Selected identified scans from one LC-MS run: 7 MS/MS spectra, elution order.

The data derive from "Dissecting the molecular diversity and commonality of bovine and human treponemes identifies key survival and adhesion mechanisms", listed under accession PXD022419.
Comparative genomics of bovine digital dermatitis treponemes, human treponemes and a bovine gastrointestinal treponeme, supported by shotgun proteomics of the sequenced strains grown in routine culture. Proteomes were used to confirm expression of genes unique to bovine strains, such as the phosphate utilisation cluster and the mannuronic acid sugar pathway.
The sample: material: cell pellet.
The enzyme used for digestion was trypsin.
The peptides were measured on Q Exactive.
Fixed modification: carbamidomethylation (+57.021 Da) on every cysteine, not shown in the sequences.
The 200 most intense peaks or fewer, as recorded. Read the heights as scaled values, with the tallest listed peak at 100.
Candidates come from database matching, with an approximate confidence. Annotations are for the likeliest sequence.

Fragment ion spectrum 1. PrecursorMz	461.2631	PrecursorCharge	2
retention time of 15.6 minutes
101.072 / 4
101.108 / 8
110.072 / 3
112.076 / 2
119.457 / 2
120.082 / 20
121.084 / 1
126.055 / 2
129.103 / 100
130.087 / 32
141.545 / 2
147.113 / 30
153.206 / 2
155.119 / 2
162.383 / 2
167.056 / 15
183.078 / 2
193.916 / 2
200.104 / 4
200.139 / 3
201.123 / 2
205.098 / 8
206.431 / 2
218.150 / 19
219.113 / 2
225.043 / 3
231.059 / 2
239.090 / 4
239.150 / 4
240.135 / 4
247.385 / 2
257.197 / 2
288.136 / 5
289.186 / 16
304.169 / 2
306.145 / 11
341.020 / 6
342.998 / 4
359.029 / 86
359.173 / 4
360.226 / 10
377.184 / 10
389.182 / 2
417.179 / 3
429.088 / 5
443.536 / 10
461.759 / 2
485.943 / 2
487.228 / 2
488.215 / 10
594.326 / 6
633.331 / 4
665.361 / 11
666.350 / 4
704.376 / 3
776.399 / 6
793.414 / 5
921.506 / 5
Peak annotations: 147.113 y1 +K, 218.150 y2 +A, 289.186 y3 +A, 360.226 y4 +A, 594.326 y6 +SF, 665.361 y7 +A, 793.414 y8 +Q, 633.331 b6, 704.376 b7 +A, 129.103 y1-18, 130.087 y1-17, 200.139 y2-18, 201.123 y2-17, 776.399 y8-17, 239.150 b2-18, 240.135 b2-17, 101.108 a1, 288.136 int(ASF-18), 306.145 int(ASF), 377.184 int(ASFA), 101.072 imm. Q, 120.082 imm. F, 121.084 imm. F+i
Top candidate: KQASFAAAK, 99%
Molecular formula: C41H68N12O12
Source protein: ABC transporter ATP-binding protein (oppD, A0A0B7GUI8)
Stretches of unproven order: S4-F5

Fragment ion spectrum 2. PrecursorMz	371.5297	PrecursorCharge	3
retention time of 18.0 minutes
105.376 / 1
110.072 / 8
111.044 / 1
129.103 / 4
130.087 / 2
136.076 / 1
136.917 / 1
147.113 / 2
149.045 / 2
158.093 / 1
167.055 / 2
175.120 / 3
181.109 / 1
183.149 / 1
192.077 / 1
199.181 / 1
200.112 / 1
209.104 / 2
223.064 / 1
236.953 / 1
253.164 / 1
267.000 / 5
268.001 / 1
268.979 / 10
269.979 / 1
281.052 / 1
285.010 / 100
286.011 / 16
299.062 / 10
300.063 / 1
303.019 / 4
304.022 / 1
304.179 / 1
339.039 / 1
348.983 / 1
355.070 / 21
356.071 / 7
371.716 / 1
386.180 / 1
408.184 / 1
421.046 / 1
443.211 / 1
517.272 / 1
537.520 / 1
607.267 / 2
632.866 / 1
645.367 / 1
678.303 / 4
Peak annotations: 175.120 y1 +R, 607.267 y5, 678.303 y6 +A, 408.184 y7(2+) +H, 158.093 y1-17, 199.181 a2, 110.072 imm. H
Top candidate: ILAHASETDR, 90%
Molecular formula: C46H77N15O17
Source protein: Magnesium transporter MgtE (mgtE, A0AAE6M6E6)
Stretches of unproven order: I1-A3, S6-D9

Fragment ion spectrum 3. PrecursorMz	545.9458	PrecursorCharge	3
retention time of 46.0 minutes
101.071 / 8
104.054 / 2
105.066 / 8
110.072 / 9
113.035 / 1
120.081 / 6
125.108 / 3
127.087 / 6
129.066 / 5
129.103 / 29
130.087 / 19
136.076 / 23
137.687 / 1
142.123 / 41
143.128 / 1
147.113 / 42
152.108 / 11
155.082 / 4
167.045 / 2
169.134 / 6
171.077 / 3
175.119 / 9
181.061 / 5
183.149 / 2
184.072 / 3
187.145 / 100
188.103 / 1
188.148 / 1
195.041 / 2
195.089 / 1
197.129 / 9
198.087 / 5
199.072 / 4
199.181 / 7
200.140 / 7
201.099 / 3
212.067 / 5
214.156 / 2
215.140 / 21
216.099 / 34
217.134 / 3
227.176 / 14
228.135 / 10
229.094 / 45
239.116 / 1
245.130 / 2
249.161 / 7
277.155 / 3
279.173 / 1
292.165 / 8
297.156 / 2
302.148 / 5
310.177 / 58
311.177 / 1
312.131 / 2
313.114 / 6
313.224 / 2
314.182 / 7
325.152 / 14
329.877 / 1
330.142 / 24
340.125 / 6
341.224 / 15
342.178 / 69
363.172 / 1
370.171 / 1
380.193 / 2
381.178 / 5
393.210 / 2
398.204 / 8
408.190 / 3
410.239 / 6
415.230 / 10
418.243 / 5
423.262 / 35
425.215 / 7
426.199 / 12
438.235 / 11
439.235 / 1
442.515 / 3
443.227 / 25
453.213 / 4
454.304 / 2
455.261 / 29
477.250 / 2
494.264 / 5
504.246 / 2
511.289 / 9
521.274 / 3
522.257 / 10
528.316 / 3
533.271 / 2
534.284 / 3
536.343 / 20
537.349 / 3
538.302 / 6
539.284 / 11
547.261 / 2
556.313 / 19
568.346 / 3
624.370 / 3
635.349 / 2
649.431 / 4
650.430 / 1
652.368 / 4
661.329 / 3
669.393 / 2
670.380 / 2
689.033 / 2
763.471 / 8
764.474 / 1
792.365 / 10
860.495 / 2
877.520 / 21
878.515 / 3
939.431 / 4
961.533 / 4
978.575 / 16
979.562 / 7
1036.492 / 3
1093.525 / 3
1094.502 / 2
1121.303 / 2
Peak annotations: 175.119 y1 +R, 418.243 y3 +KD, 533.271 y4 +D, 661.329 y5 +Q, 792.365 y6 +M, 939.431 y7 +F, 1036.492 y8 +P, 215.140 b2 +TL, 197.129 b2-18, 187.145 a2, 101.071 imm. Q, 104.054 imm. M, 120.081 imm. F, 188.148 a2+i
Top candidate: TLSQLGPFMQDKDR, 99%
Molecular formula: C70H114N20O23S
Stretches of unproven order: T1-L2, S3-G6, K12-D13
Apparently also in the isolation window: ITNNLLIYK, 2+, precursor 546.33. Ions: 147.113 y1, 310.177 y2, 423.262 y3, 443.227 b4, 536.343 y4, 556.313 b5, 649.431 y5, 669.393 b6, 763.471 y6, 877.520 y7

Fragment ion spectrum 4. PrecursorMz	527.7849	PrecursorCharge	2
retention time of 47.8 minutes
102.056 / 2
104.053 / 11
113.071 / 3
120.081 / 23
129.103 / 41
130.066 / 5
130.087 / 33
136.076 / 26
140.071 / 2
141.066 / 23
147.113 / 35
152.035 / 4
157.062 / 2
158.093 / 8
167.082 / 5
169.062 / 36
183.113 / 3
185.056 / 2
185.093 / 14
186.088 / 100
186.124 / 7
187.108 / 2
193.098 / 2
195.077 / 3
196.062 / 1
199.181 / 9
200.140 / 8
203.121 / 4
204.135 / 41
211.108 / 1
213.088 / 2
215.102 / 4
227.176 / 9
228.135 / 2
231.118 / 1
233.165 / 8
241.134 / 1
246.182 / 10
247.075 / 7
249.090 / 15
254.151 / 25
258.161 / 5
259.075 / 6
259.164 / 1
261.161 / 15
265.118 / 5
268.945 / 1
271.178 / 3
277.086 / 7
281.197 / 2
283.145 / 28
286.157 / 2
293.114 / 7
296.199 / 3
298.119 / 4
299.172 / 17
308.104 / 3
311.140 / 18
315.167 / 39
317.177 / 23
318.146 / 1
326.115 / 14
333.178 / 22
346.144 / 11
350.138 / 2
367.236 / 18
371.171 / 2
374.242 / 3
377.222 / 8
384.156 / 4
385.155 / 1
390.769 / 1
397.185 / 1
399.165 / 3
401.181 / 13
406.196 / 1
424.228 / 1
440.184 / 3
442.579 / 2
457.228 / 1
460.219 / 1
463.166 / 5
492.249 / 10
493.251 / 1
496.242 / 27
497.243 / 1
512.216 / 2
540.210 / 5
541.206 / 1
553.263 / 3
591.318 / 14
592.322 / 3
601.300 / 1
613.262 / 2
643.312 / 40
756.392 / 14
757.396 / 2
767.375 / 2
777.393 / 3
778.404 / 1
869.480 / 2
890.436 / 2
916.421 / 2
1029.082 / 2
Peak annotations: 147.113 y1 +K, 204.135 y2 +G, 333.178 y3 +E, 496.242 y4 +Y, 643.312 y5 +F, 756.392 y6 +I, 869.480 y7 +L, 186.088 b2 +AN, 299.172 b3 +L, 129.103 y1-18, 130.087 y1-17, 186.124 y2-18, 187.108 y2-17, 315.167 y3-18, 169.062 b2-17, 890.436 b8-18, 158.093 a2, 271.178 a3, 199.181 int(LI-28), 200.140 int(NL-28), 227.176 int(LI), 228.135 int(NL), 233.165 int(IF-28), 261.161 int(IF), 265.118 int(YE-28), 283.145 int(FY-28), 293.114 int(YE), 311.140 int(FY), 350.138 int(YEG), 424.228 int(IFY), 440.184 int(FYE), 102.056 imm. E, 120.081 imm. F, 136.076 imm. Y, 497.243 y4+i, 757.396 y6+i
Top candidate: ANLIFYEGK, 99%
Molecular formula: C50H75N11O14
Stretches of unproven order: A1-N2
Apparently also in the isolation window: M[Oxidation]EWVDMVK, 2+, precursor 527.24. Ions: 246.182 y2, 277.086 b2, 377.222 y3, 463.166 b3, 492.249 y4, 591.318 y5

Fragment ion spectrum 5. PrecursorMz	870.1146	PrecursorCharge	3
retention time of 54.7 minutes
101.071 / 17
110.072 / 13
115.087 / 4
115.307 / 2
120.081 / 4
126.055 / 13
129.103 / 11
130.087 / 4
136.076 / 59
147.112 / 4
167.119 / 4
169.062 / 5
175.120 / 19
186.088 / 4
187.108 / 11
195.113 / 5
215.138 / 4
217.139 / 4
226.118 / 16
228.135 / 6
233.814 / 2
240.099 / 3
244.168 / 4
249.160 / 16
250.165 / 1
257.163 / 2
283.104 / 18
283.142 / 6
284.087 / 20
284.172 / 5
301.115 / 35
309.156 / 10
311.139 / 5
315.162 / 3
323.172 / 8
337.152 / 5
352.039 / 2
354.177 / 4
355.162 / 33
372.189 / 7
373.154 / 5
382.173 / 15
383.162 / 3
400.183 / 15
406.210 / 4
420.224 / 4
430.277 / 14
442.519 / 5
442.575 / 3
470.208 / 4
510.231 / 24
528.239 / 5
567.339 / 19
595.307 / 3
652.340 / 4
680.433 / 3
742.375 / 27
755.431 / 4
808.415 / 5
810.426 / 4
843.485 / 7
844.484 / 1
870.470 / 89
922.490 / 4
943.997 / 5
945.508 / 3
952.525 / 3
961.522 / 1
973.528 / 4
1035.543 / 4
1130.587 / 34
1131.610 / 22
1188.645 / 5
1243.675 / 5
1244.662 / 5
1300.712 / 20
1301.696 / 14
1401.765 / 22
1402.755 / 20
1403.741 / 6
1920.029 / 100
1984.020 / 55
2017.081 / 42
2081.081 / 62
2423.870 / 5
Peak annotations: 175.120 y1 +R, 430.277 y4 +GVV, 567.339 y5 +H, 284.172 y5(2+), 680.433 y6 +I, 843.485 y7 +Y, 1130.587 y10 +GTE, 1243.675 y11 +I, 1300.712 y12 +G, 1401.765 y13 +T, 943.997 y17(2+), 1984.020 y18 +P, 2081.081 y19 +P, 808.415 y22(3+) +DVQ, 186.088 b2 +QG, 301.115 b3 +D, 400.183 b4 +V, 528.239 b5 +Q, 257.163 y2-17, 1920.029 y18-64, 2017.081 y19-64, 169.062 b2-17, 283.104 b3-18, 284.087 b3-17, 382.173 b4-18, 383.162 b4-17, 510.231 b5-18, 101.071 a1, 372.189 a4, 167.119 int(PP-28), 195.113 int(PP), 215.138 int(IT), 226.118 int(QP), 228.135 int(VQ), 323.172 int(QPP), 373.154 int(PQM[Oxidation]), 420.224 int(QPPP), 470.208 int(PPQM[Oxidation]), 110.072 imm. H, 136.076 imm. Y, 844.484 y7+i
Top candidate: QGDVQPPPQM[Oxidation]ITGIGTEYIHGVVR, 99%
Molecular formula: C114H182N32O36S
Source protein: Chemotaxis protein CheW (cheW, A0A0B7GQA5)
Stretches of unproven order: Q1-G2, P8-I11, G15-E17, G21-V23

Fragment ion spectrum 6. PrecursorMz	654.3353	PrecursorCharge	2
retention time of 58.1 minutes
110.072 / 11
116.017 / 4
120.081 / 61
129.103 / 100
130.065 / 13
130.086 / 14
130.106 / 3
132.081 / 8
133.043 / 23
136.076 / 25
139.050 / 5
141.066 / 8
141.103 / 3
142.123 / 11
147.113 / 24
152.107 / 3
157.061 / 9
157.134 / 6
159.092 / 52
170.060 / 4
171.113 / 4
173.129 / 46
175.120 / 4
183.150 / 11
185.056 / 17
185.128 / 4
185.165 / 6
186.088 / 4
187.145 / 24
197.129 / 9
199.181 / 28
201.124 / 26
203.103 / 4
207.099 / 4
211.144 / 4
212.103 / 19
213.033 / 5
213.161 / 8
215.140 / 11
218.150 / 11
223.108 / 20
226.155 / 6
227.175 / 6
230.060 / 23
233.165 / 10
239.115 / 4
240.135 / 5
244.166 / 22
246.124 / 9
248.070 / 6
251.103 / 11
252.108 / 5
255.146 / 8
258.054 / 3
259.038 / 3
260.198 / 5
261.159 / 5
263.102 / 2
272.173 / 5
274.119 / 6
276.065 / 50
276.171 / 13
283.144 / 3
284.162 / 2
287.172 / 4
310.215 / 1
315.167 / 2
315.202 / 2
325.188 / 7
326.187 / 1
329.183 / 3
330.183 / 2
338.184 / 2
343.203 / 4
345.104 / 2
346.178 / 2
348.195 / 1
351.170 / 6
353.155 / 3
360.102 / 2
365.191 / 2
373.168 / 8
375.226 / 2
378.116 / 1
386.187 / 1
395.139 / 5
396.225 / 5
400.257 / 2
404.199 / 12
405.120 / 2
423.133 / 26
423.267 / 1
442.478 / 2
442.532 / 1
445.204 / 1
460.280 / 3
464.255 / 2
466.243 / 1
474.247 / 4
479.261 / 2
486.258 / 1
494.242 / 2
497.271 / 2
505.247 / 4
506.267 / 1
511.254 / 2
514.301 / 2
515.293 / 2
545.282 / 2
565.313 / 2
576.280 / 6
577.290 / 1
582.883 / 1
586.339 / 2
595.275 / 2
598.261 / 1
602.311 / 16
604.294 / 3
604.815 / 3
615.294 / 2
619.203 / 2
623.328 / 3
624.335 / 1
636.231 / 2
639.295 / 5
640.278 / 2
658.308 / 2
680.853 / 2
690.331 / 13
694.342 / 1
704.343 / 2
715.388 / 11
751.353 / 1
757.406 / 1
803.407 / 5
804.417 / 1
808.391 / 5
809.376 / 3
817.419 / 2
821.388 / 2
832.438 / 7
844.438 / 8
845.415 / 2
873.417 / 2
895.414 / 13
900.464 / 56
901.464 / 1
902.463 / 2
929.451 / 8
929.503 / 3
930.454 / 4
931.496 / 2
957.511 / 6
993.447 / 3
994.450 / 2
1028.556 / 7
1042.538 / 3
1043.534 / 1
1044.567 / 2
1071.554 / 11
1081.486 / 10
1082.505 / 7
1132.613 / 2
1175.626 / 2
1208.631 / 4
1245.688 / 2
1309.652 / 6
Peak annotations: 147.113 y1 +K, 260.198 y2 +I, 375.226 y3 +D, 604.294 y5 +ND, 751.353 y6 +F, 808.391 y7 +G, 895.414 y8 +S, 1081.486 y9 +W, 227.175 b2 +II, 129.103 y1-18, 130.086 y1-17, 199.181 a2, 120.081 imm. F, 159.092 imm. W, 130.106 y1-18+i
Top candidate: IIWSGFNDDIK, 99%
Molecular formula: C61H90N14O18
Stretches of unproven order: N7-D8
Apparently also in the isolation window: CDFISYFKPINATCPK, 3+, precursor 654.31. Ions: 244.166 y2, 276.065 b2, 404.199 y3, 423.133 b3, 505.247 y4, 576.280 y5, 803.407 y7, 900.464 y8, 1028.556 y9, 1175.626 y10

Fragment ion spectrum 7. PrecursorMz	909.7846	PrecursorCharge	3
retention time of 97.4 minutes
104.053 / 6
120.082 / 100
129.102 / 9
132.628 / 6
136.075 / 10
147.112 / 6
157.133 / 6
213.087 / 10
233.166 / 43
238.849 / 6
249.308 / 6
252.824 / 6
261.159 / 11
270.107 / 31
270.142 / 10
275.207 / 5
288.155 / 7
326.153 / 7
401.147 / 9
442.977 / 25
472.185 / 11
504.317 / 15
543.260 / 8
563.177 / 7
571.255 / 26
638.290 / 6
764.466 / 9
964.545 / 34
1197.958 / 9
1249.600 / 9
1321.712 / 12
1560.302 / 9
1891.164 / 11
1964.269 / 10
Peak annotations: 147.112 y1 +K, 275.207 y2 +K, 504.317 y4 +TQ, 764.466 y6 +FL, 964.545 y8 +AE, 261.159 b2 +FL, 129.102 y1-18, 233.166 a2, 213.087 int(PD), 270.107 int(PDG), 401.147 int(PDGM), 472.185 int(PDGMA), 571.255 int(PDGMAV), 104.053 imm. M, 120.082 imm. F
Top candidate: FLPDGMAVSEDLMDEIAEFLTQKK, 90%
Molecular formula: C121H191N27O40S2
Source protein: RNA polymerase sigma factor RpoD (rpoD, A0A0B7GRD2)
Stretches of unproven order: F1-L2, P3-I16, A17-E18, F19-L20, T21-Q22